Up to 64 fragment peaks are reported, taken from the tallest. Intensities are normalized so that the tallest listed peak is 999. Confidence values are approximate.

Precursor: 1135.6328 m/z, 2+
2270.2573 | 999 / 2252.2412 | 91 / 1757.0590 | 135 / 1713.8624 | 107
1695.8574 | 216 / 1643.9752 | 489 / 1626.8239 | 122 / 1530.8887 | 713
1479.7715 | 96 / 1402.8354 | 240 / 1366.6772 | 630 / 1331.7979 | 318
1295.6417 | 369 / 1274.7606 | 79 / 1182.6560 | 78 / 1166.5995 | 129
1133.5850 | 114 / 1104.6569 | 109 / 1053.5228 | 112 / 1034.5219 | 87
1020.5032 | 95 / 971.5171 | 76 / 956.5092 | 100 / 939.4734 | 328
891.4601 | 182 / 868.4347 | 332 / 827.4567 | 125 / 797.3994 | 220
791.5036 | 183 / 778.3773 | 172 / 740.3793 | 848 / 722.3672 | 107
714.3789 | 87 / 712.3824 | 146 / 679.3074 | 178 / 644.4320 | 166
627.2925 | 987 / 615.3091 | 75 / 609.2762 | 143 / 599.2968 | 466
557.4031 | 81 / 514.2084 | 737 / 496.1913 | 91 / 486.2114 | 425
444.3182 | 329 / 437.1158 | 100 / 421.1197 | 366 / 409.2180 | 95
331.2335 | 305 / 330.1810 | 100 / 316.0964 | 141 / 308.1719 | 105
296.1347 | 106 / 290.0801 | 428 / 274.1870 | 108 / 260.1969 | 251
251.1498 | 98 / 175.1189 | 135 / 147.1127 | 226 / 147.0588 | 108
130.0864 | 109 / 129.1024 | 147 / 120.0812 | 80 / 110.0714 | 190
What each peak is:
m/z 147.1127: y_1
m/z 260.1969: y_2
m/z 331.2335: y_3
m/z 444.3182: y_4
m/z 557.4031: y_5
m/z 644.4320: y_6
m/z 791.5036: y_7
m/z 1104.6569: y_10
m/z 1331.7979: y_13
m/z 1402.8354: y_14
m/z 1530.8887: y_16
m/z 1643.9752: y_17
m/z 1757.0590: y_18
m/z 514.2084: b_5
m/z 627.2925: b_6
m/z 740.3793: b_7
m/z 797.3994: b_8
m/z 868.4347: b_9
m/z 939.4734: b_10
m/z 1053.5228: b_12
m/z 1166.5995: b_13
m/z 1295.6417: b_14
m/z 1366.6772: b_15
m/z 1479.7715: b_16
m/z 1626.8239: b_17
m/z 1713.8624: b_18
m/z 129.1024: y_1-18
m/z 130.0864: y_1-17
m/z 609.2762: b_6-18
m/z 722.3672: b_7-18
m/z 1695.8574: b_18-18
m/z 486.2114: a_5
m/z 599.2968: a_6
m/z 712.3824: a_7
m/z 2270.2573: parent
m/z 251.1498: int HL
m/z 296.1347: int TGH
m/z 308.1719: int GHL
m/z 409.2180: int TGHL
m/z 110.0714: imm H
m/z 120.0812: imm F
Peptide matches:
- SMTGHLLGAAGGIEAIFSILAIK (99%)
PTMs: none | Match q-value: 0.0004 | Precursor neutral mass: 2269.251 Da

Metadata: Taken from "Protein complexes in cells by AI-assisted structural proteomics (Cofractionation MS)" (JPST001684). Species sampled: Bacillus subtilis subsp. subtilis str. 168. Recorded for this sample: strain: 168. Protease used: trypsin. Data acquired on Q Exactive.